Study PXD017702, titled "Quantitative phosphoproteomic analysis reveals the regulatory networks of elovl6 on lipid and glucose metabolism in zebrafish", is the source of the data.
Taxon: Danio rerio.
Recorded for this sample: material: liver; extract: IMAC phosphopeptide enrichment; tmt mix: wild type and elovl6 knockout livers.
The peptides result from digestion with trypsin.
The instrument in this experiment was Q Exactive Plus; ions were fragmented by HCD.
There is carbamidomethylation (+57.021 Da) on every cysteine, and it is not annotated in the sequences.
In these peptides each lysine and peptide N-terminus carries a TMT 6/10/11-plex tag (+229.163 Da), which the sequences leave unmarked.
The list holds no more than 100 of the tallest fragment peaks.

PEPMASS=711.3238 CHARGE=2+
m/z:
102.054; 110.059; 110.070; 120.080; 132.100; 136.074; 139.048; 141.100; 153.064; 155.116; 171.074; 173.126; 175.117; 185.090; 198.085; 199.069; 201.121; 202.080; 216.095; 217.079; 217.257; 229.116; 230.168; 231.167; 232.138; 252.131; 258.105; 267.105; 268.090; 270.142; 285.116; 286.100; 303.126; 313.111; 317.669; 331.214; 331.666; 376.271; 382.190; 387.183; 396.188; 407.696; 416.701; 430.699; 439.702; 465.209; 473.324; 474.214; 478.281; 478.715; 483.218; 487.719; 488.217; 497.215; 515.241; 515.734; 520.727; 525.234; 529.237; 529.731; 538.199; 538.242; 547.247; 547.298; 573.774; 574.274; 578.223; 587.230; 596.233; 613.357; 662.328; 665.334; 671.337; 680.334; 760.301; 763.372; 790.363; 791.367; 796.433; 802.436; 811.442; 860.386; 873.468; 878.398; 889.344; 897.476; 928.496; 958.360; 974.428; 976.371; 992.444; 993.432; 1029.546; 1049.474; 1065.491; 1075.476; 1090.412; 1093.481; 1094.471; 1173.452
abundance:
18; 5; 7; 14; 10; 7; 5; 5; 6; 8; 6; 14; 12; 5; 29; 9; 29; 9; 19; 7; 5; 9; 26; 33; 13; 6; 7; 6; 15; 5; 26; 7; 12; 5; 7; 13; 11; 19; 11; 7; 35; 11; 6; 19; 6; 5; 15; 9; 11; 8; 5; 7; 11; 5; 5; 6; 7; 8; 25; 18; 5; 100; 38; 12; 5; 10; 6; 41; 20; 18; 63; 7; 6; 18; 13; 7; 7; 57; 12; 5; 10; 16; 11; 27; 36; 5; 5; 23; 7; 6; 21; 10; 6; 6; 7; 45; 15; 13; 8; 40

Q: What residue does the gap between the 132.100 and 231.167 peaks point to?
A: Observed 99.067, residue mass 99.068, matched to valine (V).

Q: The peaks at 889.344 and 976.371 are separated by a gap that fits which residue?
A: It works out to 87.027, which fits serine (S) (residue mass 87.032).

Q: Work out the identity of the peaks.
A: 132.100 -> y1, 231.167 -> y2, 662.328 -> y6, 331.214 -> b1, 478.281 -> b2, 760.301 -> b4, 889.344 -> b5, 976.371 -> b6, 1090.412 -> b7, 993.432 -> y9-H3PO4, 547.298 -> b3-H3PO4, 791.367 -> b5-H3PO4, 878.398 -> b6-H3PO4, 958.360 -> b6-H2O, 992.444 -> b7-H3PO4, 1093.481 -> b8-H3PO4, 1173.452 -> b8-H2O, 285.116 -> SNT-H2O internal, 303.126 -> SNT internal, 102.054 -> immonium E, 120.080 -> immonium F, 230.168 -> whole tag

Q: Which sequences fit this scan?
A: TFS[Phospho]DESNTVI
Assignment confidence: 0.99
Competing matches: n/a

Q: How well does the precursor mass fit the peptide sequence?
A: The deviation from the calculated m/z of 711.3236 is +0.3 ppm.